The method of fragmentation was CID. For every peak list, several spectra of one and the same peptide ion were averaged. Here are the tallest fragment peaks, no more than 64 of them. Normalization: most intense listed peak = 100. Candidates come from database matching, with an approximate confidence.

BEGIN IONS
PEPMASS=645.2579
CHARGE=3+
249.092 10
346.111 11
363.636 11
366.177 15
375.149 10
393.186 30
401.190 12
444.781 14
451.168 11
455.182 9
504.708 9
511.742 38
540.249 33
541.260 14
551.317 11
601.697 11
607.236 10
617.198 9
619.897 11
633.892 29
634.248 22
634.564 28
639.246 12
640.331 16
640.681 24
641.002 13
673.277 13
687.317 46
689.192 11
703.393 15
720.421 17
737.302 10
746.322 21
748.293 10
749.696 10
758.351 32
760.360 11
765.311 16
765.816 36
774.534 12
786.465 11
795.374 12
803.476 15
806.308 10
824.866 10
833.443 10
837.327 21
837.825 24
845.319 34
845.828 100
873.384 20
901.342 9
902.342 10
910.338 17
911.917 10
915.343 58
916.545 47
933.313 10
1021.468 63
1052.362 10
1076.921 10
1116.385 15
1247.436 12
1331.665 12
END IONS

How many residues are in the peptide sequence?
It contains 17 residues.

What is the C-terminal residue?
R (arginine).

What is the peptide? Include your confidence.
NEC[Carbamidomethyl]GGAHGYDN[Deamidated]AFFSMR
Match probability: 99%

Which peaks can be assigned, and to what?
- 346.111: int. C[Carbamidomethyl]GGA
- 363.636: b7^2+
- 366.177: int. AFF
- 393.186: y3
- 540.249: y4
- 541.260: y4 isotope
- 607.236: y16^3+
- 639.246: prec-H2O^3+
- 673.277: y11^2+
- 687.317: y5
- 737.302: y13^2+
- 758.351: y6
- 765.816: y14^2+
- 837.327: y15-NH3^2+
- 837.825: y15-NH3^2+ isotope
- 845.828: y15^2+
- 873.384: y7
- 901.342: y16-H2O^2+
- 910.338: y16^2+
- 1247.436: b12